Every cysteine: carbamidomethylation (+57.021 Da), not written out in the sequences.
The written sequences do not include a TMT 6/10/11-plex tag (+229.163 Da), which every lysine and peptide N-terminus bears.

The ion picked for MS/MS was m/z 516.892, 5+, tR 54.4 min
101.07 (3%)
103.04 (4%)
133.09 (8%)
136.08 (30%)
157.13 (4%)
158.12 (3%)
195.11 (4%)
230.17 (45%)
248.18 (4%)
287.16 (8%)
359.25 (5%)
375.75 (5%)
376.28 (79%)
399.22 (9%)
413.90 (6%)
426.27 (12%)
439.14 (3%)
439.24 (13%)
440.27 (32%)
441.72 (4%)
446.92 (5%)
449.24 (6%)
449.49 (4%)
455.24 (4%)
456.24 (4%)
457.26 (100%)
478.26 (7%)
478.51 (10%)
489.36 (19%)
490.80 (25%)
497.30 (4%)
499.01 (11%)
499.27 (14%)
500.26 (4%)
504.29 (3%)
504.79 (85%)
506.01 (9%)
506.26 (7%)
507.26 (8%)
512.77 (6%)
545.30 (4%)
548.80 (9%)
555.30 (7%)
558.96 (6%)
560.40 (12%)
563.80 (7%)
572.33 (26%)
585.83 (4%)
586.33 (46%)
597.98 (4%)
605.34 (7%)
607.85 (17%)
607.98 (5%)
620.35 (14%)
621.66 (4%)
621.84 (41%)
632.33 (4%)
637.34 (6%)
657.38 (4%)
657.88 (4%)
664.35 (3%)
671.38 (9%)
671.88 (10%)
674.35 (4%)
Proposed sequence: YKEEYAVLISEAQAIK plus a calcium ion in place of two protons (+37.947 Da), site not determined - strong
Taxon: Mus musculus | Observed mass: 2579.424 Da
Interpreted peaks: 504.79 (b4++) | 376.28 (y1) | 586.33 (b5++) | 230.17 (tag ion) | 621.84 (b6++) | 440.27 (b3++) | 136.08 (imm. Y) | 489.36 (y2) | 620.35 (y9++) | 560.40 (y3) | 671.88 (b7++ M+1) | 671.38 (b7++) | 507.26 (y7++) | 563.80 (y8++) | 375.75 (b2++) | 359.25 (y1-NH3) | 101.07 (imm. Q)

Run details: Organism: Mus musculus. The sample: strain: C57BL/6 background; material: tibialis anterior muscle; health: mixed: healthy and Duchenne muscular dystrophy models; time: 16 weeks of age; multiplexed genotypes: wild type, mdx, mdx52 (3 mice each); fraction: IEF fraction 69. Proteolytic enzyme: trypsin. The instrument in this experiment was Q Exactive; ions were fragmented by HCD.